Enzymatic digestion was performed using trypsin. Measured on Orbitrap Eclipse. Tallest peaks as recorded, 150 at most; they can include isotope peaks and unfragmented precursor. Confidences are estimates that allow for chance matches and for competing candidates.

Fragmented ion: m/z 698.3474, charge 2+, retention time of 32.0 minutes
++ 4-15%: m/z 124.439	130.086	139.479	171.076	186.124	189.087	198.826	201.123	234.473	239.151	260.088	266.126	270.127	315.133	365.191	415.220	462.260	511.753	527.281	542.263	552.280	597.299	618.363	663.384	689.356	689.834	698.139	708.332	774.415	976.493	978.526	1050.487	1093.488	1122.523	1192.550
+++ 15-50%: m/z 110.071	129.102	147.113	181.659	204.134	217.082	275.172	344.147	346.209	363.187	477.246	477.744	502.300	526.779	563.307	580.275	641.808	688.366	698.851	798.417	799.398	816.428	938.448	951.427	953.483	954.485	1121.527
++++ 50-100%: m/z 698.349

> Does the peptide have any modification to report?
Modifications to report: none.

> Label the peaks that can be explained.
147.113 y1 +K, 204.134 y2 +G, 275.172 y3 +A, 346.209 y4 +A, 502.300 y6 +GV, 688.366 y8 +GE, 816.428 y9 +Q, 953.483 y10 +H, 477.246 y10^2+, 526.779 y11^2+ +V, 641.808 y13^2+ +DD, 344.147 b3 +IDD, 580.275 b5 +VH, 708.332 b6 +Q, 951.427 b9 +GEG, 1050.487 b10 +V, 1121.527 b11 +A, 1192.550 b12 +A, 129.102 y1-H2O, 130.086 y1-NH3, 186.124 y2-H2O, 798.417 y9-H2O, 799.398 y9-NH3, 201.123 a2, 552.280 a5, 689.834 precursor-NH3^2+, 698.349 precursor^2+, 266.126 int HQ, 315.133 int QGE, 110.071 imm. H, 477.744 y10^2+ iso1, 527.281 y11^2+ iso1, 698.851 precursor^2+ iso1, 954.485 y10 iso1, 1122.523 b11 iso1

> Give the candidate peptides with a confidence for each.
IDDVHQGEGVAAGK
Match probability: 99%
Also possible: n/a
Another precursor seems to contribute: TDGNQKPDGNSGEQVTVTDK/3 at m/z 697.33, with 217.082 b2, 363.187 y3, 462.260 y4, 563.307 y5, 976.493 y9